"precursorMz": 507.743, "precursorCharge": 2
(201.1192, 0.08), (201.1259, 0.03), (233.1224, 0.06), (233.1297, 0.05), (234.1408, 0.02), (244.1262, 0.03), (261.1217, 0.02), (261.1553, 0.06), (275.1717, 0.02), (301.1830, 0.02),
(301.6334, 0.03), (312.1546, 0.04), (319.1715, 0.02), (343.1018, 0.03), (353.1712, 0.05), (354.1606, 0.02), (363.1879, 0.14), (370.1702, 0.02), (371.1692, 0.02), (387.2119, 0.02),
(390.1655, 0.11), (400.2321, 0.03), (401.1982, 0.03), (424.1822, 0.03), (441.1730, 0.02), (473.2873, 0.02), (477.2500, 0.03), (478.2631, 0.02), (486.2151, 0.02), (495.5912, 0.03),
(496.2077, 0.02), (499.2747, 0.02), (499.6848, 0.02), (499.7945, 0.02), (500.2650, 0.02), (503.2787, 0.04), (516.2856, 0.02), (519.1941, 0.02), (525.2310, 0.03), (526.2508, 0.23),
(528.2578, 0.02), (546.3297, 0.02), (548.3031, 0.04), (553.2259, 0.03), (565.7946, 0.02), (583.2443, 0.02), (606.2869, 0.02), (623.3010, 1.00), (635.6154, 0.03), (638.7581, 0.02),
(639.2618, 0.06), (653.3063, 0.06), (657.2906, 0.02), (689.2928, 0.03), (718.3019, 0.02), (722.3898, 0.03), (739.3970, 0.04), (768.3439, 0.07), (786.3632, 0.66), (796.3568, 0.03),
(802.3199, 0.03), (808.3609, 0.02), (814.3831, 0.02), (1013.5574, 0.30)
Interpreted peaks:
ion	m/z
y2 +SK	234.1408
y3 +E	363.1879
y4 +Y	526.2508
y5 +P	623.3010
y5++	312.1546
y6 +Y	786.3632
y6-H2O	768.3439
a2	201.1259
internal YP-CO	233.1297
internal YP	261.1217
internal PYE	390.1655
internal YPY	424.1822
internal YPYE	553.2259
Assignment: DIYPYESK
Chance of being right: 99%
Could also be: none in contention
Monoisotopic mass: 1013.4706 Da
Share of listed intensity explained: 59%
Source protein: Bromodomain-containing factor 1 (BDF1, P35817)
Species: Saccharomyces cerevisiae

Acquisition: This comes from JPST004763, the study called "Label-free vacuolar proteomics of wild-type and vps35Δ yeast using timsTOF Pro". The origin of the sample is Saccharomyces cerevisiae. Sample conditions: strain: BY4741; material: isolated vacuoles; genotype: vps35 deletion; time: stationary phase. Proteolytic enzyme: trypsin. Instrument for these spectra: timsTOF Pro.